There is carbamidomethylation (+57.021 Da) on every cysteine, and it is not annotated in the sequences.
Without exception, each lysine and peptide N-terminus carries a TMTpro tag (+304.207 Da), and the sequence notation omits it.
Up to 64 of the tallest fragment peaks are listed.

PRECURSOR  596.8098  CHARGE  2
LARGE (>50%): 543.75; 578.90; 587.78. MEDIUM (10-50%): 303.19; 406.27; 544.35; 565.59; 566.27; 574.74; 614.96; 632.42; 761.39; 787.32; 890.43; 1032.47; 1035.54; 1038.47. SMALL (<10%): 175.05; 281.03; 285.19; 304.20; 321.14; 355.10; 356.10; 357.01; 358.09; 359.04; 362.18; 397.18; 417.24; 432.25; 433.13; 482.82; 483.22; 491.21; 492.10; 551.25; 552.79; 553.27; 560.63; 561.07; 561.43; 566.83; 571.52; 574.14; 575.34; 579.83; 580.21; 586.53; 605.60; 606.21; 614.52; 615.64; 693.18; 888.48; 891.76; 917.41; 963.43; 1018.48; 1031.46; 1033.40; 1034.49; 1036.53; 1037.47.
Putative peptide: TPEEEQR
Probability correct: 98%
Modified residues: only the fixed ones
Elemental formula: C43[13C]7H82N12[15N]2O19
Protein's organism: Streptomyces formicae
Observed mass: 1191.605 Da
Order not shown by the fragments: P2-E3
Identified fragments:
175.05	y1
285.19	y2-H2O
303.19	y2
406.27	b1
432.25	y3
433.13	y3 13C
561.43	y4
587.78	p-H2O++
632.42	b3
761.39	b4
787.32	y6
890.43	b5
1018.48	b6

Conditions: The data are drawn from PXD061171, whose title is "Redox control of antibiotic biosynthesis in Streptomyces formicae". Origin (species): Streptomyces formicae. Conditions of this sample: material: whole-cell biomass; medium: SFM agar; time: 5 days growth. Protein digestion was performed with trypsin. Instrument: Orbitrap Eclipse, CID. Expect fragment mass errors of up to 0.5 m/z.